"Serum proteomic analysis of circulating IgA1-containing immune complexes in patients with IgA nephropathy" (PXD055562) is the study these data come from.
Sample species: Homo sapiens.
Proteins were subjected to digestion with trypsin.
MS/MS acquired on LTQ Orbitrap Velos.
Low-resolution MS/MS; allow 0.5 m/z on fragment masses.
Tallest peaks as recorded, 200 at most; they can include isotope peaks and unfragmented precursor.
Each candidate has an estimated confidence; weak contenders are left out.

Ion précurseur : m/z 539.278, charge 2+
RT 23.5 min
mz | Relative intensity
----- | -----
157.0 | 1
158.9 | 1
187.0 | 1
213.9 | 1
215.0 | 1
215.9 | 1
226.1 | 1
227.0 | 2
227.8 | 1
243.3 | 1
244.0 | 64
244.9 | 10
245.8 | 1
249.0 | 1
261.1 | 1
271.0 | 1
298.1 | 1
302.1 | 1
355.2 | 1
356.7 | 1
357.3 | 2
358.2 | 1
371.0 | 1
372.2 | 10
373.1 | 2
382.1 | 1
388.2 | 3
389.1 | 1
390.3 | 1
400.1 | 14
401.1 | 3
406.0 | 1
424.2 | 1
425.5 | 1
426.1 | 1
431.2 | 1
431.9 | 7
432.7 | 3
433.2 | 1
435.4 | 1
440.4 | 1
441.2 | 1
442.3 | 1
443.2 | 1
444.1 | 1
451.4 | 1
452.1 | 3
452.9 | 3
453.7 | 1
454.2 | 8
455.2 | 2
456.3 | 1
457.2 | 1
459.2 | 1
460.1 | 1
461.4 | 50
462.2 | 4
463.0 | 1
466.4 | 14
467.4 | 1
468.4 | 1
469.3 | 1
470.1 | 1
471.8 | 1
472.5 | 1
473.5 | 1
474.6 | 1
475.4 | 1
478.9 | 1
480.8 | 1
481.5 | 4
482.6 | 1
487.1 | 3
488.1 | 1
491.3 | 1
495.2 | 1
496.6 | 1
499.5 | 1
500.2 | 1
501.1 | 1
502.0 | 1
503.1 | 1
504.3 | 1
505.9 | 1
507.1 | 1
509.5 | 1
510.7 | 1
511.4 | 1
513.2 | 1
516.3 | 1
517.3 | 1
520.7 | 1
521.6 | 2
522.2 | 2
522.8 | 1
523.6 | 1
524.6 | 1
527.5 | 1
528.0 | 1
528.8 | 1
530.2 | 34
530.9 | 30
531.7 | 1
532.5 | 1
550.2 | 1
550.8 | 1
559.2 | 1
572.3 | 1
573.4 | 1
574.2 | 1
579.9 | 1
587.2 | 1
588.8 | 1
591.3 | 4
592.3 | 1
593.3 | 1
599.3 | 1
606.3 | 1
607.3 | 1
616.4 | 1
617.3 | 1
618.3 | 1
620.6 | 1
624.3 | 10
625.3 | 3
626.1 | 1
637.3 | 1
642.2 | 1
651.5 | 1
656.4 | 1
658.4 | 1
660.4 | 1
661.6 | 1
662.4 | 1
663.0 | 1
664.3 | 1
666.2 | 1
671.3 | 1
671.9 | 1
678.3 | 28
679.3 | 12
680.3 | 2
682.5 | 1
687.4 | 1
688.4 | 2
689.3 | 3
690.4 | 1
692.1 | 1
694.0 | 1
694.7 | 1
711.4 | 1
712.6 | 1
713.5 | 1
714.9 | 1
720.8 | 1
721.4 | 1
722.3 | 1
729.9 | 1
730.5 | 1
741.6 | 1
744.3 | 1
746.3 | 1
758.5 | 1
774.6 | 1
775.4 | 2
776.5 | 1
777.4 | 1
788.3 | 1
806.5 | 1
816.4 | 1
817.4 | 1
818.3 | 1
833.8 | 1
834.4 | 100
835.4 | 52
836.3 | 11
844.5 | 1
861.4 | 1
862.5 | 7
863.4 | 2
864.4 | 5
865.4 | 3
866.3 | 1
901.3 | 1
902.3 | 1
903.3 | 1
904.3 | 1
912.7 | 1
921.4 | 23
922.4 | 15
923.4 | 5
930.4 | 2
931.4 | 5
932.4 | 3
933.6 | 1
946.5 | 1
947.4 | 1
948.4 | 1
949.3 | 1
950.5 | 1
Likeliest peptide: GVGWSHPLPQ (secure, 99%)
Modified residues: none
Chemical formula: C50H72N14O13
Monoisotopic mass: 1076.5403 Da
Share of listed intensity explained: 71%
From protein: C4b-binding protein alpha chain (C4BPA, P04003)
Peptide ends: one end was not made by the enzyme
Order not shown by the fragments: G1-V2
Labelled peaks:
| m/z | ion |
|---|---|
| 227.0 | y2-NH3 |
| 244.0 | y2 |
| 357.3 | y3 |
| 358.2 | y3 isotope |
| 372.2 | a4 |
| 400.1 | b4 |
| 401.1 | b4 isotope |
| 452.1 | y8-H2O 2+ |
| 454.2 | y4 |
| 455.2 | y4 isotope |
| 461.4 | y8 2+ |
| 466.4 | b9 2+ |
| 487.1 | b5 |
| 488.1 | b5 isotope |
| 530.2 | prec-H2O 2+ |
| 591.3 | y5 |
| 592.3 | y5 isotope |
| 624.3 | b6 |
| 625.3 | b6 isotope |
| 678.3 | y6 |
| 679.3 | y6 isotope |
| 834.4 | b8 |
| 835.4 | b8 isotope |
| 864.4 | y7 |
| 865.4 | y7 isotope |
| 921.4 | y8 |
| 922.4 | y8 isotope |
| 931.4 | b9 |
| 932.4 | b9 isotope |